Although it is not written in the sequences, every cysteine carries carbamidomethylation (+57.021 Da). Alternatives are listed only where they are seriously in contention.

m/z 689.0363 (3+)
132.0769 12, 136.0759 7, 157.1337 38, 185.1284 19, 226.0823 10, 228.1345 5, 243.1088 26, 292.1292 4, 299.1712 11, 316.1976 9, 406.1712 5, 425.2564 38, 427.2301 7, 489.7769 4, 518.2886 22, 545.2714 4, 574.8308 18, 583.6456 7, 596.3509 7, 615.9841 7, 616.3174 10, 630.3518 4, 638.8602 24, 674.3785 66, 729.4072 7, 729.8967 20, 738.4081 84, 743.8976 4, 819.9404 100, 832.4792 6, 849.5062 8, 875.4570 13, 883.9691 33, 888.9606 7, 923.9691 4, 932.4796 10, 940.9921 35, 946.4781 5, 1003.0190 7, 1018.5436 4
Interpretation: ALNQYQAQLGEPRPGLGPR
Posterior probability: 99%
Could also be: none found
Mods: none; Calculated mass: 2064.0865 Da; Mass error: +0.3 ppm; Explained intensity: 89%; Bond coverage: 11 of 18
Labelled peaks: 136.0759 Y immonium, 157.1337 a2, 185.1284 b2, 228.1345 int LN, 243.1088 int NQ, 292.1292 int QY, 299.1712 b3, 406.1712 int NQY, 425.2564 y8^2, 427.2301 b4, 489.7769 y9^2, 518.2886 y10^2, 574.8308 y11^2, 596.3509 y6, 630.3518 y12-17^2, 638.8602 y12^2, 674.3785 y13^2, 729.4072 y14-18^2, 729.8967 y14-17^2, 738.4081 y14^2, 819.9404 y15^2, 832.4792 y8-17, 849.5062 y8, 875.4570 y16-17^2, 883.9691 y16^2, 888.9606 b17-17^2, 932.4796 y17-17^2, 940.9921 y17^2, 1018.5436 y10-17

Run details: The sample: run type: standard. The method of fragmentation was HCD. Source: synthetic peptides.